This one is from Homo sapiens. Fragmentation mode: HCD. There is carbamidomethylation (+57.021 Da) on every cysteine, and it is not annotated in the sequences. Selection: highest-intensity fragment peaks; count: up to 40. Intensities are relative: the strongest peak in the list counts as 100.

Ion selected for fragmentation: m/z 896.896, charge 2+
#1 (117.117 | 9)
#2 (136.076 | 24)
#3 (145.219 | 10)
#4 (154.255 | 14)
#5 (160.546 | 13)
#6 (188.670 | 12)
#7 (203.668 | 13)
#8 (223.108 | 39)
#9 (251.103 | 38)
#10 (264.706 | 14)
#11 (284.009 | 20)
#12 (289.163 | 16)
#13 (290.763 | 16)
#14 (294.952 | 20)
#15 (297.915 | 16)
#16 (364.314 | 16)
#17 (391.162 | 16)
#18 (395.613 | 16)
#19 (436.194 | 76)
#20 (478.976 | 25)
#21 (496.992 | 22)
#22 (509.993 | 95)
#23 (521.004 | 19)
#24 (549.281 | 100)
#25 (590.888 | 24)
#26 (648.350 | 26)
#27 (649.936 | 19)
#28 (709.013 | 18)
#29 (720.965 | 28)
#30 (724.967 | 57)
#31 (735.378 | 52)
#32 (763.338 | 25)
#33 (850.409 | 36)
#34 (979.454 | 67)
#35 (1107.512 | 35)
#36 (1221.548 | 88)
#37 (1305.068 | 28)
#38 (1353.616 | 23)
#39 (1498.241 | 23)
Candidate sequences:
1. SYTGYNQEDSVIM[+15.9949]NR: 99%
Mods: oxidation on M13
Matched intensity: 53%
Cleavages seen: 10 of 14
Residues the ladder does not order: S1-Y2, T3-Y5, N14-R15
Ions assigned: 289.16 [y2] | 436.19 [y3] | 549.28 [y4] | 648.35 [y5] | 735.38 [y6] | 850.41 [y7] | 979.45 [y8] | 1107.51 [y9] | 1221.55 [y10] | 251.10 [b2] | 763.34 [y13-NH3²⁺] | 391.16 [b4-H2O] | 223.11 [a2] | 136.08 [Y immonium]